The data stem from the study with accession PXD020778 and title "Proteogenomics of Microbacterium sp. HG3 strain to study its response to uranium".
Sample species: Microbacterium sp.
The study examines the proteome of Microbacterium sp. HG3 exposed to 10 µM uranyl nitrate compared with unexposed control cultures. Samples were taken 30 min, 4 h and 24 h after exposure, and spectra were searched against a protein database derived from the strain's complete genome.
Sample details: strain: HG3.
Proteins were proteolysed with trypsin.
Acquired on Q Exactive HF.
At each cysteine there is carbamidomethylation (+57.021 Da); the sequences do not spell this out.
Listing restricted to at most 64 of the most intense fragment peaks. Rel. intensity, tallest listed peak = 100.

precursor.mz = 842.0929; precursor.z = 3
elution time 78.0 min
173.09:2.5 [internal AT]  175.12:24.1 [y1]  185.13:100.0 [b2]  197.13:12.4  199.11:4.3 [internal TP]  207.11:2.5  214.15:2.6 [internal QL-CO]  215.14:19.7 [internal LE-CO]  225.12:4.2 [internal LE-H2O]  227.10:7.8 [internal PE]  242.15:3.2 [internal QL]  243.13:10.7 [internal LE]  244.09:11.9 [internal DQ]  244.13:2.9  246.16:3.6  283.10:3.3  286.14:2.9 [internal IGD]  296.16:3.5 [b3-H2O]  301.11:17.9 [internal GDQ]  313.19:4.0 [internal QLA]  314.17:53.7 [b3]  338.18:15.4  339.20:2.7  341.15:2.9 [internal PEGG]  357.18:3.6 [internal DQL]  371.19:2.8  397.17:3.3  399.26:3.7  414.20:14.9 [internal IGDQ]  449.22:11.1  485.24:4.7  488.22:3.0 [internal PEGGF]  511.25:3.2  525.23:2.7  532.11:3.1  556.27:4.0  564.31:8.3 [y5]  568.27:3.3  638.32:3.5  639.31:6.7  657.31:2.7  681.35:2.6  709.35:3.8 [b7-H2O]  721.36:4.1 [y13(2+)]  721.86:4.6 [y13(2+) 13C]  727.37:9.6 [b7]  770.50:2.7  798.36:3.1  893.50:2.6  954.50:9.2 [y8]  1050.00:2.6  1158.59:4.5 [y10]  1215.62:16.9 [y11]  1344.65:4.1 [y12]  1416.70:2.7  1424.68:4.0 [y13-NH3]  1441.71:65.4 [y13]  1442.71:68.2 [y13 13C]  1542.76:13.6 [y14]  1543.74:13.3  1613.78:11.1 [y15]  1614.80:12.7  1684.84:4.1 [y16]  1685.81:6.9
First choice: ALEIGDQLAATPEGGFLNYSSSKR [high]
Elemental formula: C110H174N30O38; Calculated monoisotopic mass: 2523.2605 Da; Precursor error: -1.4 ppm; Intensity explained: 78%; Bonds covered: 13 of 23; Order not shown by the fragments: A1-L2, I4-Q7, G15-F16, L17-Y19, S20-K23